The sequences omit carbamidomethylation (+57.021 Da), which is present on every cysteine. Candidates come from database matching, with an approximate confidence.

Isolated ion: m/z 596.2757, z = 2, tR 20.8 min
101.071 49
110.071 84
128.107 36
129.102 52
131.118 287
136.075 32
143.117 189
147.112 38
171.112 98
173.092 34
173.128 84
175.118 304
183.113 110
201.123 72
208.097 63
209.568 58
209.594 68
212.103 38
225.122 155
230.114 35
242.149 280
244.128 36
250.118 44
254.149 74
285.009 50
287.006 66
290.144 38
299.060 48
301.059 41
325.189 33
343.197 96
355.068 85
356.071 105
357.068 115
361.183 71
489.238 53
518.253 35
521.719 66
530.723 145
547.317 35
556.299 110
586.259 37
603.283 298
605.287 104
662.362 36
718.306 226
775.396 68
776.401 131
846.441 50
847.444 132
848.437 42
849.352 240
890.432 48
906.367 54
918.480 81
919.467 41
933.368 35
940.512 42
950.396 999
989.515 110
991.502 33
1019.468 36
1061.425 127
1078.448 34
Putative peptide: IQTMDNQADR - firm
Modifications: none
Calculated mass: 1190.5350 Da
Mass error: +1.6 ppm
Explained intensity: 51%
Backbone bonds with an ion: 9 of 9
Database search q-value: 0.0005
Observed mass: 1190.537 Da
Order taken from the database: none
Peak assignments: 175.12 -> y1 +R, 290.14 -> y2 +D, 361.18 -> y3 +A, 489.24 -> y4 +Q, 603.28 -> y5 +N, 718.31 -> y6 +D, 849.35 -> y7 +M, 950.40 -> y8 +T, 1078.45 -> y9 +Q, 242.15 -> b2 +IQ, 343.20 -> b3 +T, 586.26 -> y5-NH3, 933.37 -> y8-NH3, 1061.43 -> y9-NH3, 530.72 -> y9-H2O²⁺, 225.12 -> b2-NH3, 325.19 -> b3-H2O, 212.10 -> QT-H2O internal, 230.11 -> QT internal, 101.07 -> Imm-Q

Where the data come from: Digestion was done with trypsin. The experiment used Q Exactive HF-X as its mass spectrometer.